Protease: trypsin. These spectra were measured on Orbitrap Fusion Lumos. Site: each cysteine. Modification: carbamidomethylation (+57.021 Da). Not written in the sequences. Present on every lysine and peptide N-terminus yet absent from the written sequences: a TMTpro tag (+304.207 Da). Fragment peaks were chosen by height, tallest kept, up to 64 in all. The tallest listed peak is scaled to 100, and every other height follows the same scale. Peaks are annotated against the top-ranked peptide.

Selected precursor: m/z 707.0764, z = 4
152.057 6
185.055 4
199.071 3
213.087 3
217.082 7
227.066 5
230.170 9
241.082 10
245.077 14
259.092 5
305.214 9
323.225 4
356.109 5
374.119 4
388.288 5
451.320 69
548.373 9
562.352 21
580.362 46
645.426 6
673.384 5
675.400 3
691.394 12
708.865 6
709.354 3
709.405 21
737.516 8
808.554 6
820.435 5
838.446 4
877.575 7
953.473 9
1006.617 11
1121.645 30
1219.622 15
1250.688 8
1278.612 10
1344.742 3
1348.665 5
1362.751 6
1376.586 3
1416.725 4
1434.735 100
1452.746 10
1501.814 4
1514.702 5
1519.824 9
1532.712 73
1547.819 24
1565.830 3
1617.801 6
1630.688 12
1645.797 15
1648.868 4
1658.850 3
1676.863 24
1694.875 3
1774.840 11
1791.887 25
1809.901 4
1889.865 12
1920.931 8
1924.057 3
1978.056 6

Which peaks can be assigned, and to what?
1532.712 → b8-H3PO4
451.320 → y1
580.362 → y2
1121.645 → b5-H3PO4
709.405 → y3
562.352 → y2-H2O
1645.797 → b9-H3PO4
1219.622 → b5
245.077 → ED internal
1630.688 → b8
1889.865 → b11-H3PO4
691.394 → y3-H2O
1006.617 → b4-H3PO4
1774.840 → b10-H3PO4
241.082 → EE-H2O internal
953.473 → y5
305.214 → tag ion
737.516 → b1
1250.688 → b6-H3PO4
877.575 → b3-H3PO4
217.082 → ED-CO internal
808.554 → b2
227.066 → ED-H2O internal
1348.665 → b6
259.092 → EE internal
820.435 → y4-H2O
356.109 → EDE-H2O internal
838.446 → y4
374.119 → EDE internal

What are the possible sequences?
KAS(ph)EDES(ph)DLEDEEEK (very high)

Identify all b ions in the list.
b1, b2, b5, b6 and b8.

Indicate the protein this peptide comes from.
DNA replication licensing factor MCM3 (Mcm3, P25206), residues 666 to 680.

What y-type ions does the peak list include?
y1, y2, y3, y4 and y5.